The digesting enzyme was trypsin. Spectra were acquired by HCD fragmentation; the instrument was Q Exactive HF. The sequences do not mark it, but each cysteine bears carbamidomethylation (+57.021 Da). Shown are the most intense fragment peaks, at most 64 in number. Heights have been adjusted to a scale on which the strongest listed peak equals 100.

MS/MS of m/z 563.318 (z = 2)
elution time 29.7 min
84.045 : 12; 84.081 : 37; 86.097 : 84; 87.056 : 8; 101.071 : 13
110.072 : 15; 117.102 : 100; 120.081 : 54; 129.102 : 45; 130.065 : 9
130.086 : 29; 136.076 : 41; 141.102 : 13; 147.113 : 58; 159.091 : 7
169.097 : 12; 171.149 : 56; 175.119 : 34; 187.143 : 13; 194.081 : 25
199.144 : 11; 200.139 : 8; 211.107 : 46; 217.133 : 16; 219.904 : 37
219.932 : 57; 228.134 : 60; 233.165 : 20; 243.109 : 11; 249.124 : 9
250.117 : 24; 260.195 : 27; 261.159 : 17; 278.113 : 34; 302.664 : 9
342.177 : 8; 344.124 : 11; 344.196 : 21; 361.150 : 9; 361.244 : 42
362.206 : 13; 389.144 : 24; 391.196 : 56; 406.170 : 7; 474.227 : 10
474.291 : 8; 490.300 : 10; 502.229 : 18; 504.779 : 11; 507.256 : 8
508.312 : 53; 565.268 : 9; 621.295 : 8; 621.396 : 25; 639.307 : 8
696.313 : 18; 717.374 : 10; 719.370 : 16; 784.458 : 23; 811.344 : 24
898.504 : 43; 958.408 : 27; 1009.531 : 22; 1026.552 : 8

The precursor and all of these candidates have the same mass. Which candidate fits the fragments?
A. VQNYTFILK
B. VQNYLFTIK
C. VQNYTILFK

Pick B, VQNYLFTIK.

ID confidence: 99%
Ions assigned:
imm(Q-17) 84.05
imm(K-17) 84.08
imm(L/I) 86.10
imm(N) 87.06
imm(Q) 101.07
imm(F) 120.08
y1-18 129.10
y1-17 130.09
imm(Y) 136.08
y1 147.11
a2 200.14
b2-17 211.11
b2 228.13
int. LF-28 233.17
int. QN 243.11
int. FT 249.12
int. NY-28 250.12
y2 260.20
int. LF 261.16
int. NY 278.11
b3 342.18
int. LFT-18 344.20
y3 361.24
int. LFT 362.21
int. NYL 391.20
int. QNY 406.17
y4-18 490.30
y8-18^2 504.78
y4 508.31
y5 621.40
y6 784.46
y7 898.50
y8-17 1009.53
y8 1026.55